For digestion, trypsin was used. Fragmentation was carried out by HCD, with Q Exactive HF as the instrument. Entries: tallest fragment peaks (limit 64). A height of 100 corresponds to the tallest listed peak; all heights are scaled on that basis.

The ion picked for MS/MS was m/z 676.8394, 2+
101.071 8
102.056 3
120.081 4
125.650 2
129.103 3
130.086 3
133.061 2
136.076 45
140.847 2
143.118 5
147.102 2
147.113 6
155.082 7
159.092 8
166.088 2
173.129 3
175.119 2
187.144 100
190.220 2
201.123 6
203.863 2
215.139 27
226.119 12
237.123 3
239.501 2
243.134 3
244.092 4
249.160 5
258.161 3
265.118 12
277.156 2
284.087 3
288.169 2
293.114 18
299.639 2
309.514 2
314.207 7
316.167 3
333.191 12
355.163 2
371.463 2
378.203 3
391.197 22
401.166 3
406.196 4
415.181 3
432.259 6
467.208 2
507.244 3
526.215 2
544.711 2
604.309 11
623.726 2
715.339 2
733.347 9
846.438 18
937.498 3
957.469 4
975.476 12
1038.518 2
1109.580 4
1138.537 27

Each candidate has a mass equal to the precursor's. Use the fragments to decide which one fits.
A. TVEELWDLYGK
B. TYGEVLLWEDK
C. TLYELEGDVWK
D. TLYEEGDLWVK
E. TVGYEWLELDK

TLYELEGDVWK, choice C.

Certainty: 0.99
Ions assigned: {"y1": 147.11, "y2": 333.19, "y3": 432.26, "y5": 604.31, "y6": 733.35, "y7": 846.44, "y8": 975.48, "y9": 1138.54, "b2": 215.14, "b3": 378.20, "b4": 507.24, "y1-H2O": 129.10, "y1-NH3": 130.09, "y2-NH3": 316.17, "y6-H2O": 715.34, "y8-H2O": 957.47, "a2": 187.14, "internal-EL": 243.13, "internal-LY-CO": 249.16, "internal-YE-CO": 265.12, "internal-LY": 277.16, "internal-YE": 293.11, "internal-EGDV": 401.17, "internal-LYE": 406.20, "internal-LEGD": 415.18, "imm(E)": 102.06, "imm(Y)": 136.08, "imm(W)": 159.09}